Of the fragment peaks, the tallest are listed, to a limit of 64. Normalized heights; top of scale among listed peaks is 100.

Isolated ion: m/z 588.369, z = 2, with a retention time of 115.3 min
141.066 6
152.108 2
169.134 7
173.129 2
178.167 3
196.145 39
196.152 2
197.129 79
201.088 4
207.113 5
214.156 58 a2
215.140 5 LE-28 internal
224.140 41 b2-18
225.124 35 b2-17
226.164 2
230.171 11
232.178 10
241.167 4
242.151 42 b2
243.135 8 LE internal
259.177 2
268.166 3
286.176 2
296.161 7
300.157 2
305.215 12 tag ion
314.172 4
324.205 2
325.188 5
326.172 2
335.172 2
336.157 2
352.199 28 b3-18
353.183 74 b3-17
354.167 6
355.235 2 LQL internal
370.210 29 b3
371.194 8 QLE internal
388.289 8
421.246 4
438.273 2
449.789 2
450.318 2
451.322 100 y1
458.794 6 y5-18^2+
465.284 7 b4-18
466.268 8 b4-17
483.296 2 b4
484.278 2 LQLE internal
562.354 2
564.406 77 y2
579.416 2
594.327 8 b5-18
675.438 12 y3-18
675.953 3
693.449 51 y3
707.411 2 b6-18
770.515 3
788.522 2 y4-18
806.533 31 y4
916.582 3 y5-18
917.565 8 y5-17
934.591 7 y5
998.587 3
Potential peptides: {"QLQLELK(tmtpro)": "high, 99%"}
Formula: C47[13C]7H95N11[15N]2O15
Share of listed intensity explained: 73%
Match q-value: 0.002
Source protein: Coronin-2B (Coro2b, Q8BH44)
Residues: 465-471
Organism: Mus musculus

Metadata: Taxon: Mus musculus. Recorded for this sample: strain: Ts65Dn x B6C3F1 offspring; material: cerebral cortex synaptic fraction; extract: Triton-insoluble synaptic fraction. The digesting enzyme was trypsin. Run on Orbitrap Fusion.